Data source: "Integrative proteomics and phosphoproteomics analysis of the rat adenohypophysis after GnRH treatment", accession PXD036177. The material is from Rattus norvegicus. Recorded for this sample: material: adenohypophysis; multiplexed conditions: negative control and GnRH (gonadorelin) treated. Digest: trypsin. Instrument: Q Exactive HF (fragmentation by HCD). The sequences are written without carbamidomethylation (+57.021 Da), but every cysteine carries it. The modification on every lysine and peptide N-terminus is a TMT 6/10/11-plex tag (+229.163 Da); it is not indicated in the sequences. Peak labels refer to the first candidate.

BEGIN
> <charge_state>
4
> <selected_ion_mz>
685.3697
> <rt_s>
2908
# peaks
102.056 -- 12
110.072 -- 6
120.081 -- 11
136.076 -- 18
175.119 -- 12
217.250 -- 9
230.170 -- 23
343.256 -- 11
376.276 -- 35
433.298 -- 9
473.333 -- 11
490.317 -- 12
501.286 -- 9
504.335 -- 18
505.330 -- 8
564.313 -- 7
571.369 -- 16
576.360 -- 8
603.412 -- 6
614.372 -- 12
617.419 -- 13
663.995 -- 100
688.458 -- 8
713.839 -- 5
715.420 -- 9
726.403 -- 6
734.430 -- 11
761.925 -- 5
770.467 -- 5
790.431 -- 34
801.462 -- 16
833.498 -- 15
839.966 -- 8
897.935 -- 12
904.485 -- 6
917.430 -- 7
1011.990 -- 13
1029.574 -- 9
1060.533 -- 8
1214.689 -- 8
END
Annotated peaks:
376.276: y1 +K
504.335: y2 +Q
617.419: y3 +L
726.403: y10++
761.925: y11++ +A
790.431: y12++ +G
839.966: y13++ +V
904.485: y14++ +E
501.286: b3 +EAA
614.372: b4 +L
715.420: b5 +T
1060.533: b8 +SEE
102.056: imm(E)
230.170: tag ion
Rank 1: EAALTSEEVGADLEQVEVLQK with a sodium ion in place of a proton (+21.982 Da); the site is not settled (very likely, 90%)